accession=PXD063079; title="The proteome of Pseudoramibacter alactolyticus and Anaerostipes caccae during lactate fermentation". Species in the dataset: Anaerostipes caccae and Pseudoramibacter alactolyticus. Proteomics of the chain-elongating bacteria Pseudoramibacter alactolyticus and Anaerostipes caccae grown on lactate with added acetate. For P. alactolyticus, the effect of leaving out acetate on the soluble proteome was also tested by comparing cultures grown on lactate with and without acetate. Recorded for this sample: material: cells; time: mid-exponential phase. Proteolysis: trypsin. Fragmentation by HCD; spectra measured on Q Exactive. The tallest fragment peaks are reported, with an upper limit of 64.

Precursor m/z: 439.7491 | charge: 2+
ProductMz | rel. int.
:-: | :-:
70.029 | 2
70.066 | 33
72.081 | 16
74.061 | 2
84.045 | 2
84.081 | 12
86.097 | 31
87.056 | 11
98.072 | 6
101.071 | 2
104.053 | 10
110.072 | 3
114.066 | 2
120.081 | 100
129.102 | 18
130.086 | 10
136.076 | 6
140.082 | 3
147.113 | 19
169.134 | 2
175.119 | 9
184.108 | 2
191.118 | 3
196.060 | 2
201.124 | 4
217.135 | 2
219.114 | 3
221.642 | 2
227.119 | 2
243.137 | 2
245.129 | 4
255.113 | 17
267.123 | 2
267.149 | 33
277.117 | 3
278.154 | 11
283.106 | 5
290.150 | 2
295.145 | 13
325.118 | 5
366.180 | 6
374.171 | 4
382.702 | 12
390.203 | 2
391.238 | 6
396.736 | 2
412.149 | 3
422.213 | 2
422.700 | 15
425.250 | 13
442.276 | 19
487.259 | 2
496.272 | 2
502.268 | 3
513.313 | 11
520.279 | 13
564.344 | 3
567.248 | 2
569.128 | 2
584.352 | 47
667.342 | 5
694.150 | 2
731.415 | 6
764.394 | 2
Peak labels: 175.119 y1 +R, 442.276 y4 +PGI, 221.642 y4^2, 513.313 y5 +A, 584.352 y6 +A, 731.415 y7 +F, 295.145 b2 +FF, 366.180 b3 +A, 425.250 y4-NH3, 267.149 a2, 191.118 int(FA-CO), 219.114 int(FA), 290.150 int(FAA), 70.066 imm P, 86.097 imm L/I, 120.081 imm F
Putative peptide: FFAAPGIR
ID confidence: 0.99
Modified residues: none
Elemental formula: C43H63N11O9
Monoisotopic mass: 877.4810 Da
Mass error: +3.0 ppm
Matched intensity: 55%
Bond coverage: 5 of 7
Protein match: Aminotransferase (ANACAC_00126, B0M9G3)
Residues: 221-228
Protein's organism: Anaerostipes caccae
Observed mass: 877.484 Da